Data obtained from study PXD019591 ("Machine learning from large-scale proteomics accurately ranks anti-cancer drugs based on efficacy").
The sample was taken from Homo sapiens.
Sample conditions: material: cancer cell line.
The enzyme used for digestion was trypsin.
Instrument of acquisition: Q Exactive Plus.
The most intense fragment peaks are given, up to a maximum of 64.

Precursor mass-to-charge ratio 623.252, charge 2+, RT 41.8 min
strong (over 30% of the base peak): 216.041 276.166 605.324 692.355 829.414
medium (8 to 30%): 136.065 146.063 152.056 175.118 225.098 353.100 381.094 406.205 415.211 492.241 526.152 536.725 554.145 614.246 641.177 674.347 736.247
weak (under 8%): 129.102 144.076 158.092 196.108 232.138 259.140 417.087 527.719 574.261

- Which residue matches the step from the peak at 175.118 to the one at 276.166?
  The peaks are 101.048 apart, matching threonine (T) with residue mass 101.048.

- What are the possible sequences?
  1) [Acetyl]-MY[Phospho]HSLSETR	99%

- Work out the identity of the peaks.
  692.355 (y6) | 276.166 (y2) | 216.041 (imm. Y(ph)) | 605.324 (y5) | 829.414 (y7) | 415.211 (y7(2+)) | 536.725 (y8(2+)) | 526.152 (a3) | 492.241 (y4) | 406.205 (y7-H2O(2+)) | 614.246 (parent-H2O(2+)) | 353.100 (internal Y[Phospho]H-CO) | 554.145 (b3) | 641.177 (b4) | 175.118 (y1) | 381.094 (internal Y[Phospho]H) | 674.347 (y6-H2O) | 225.098 (internal HS) | 736.247 (b5-H2O) | 146.063 (a1) | 259.140 (y2-NH3) | 158.092 (y1-NH3) | 527.719 (y8-H2O(2+)) | 574.261 (parent-H3PO4(2+)) | 417.087 (b2)

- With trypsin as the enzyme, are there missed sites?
  No missed cleavages.

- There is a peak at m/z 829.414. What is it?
  Identity of m/z 829.414: y7 - the last 7 residues (HSLSETR), charge 1+.

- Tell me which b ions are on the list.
  b2, b3 and b4.

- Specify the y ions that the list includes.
  y1, y2, y4, y5, y6, y7 and y8.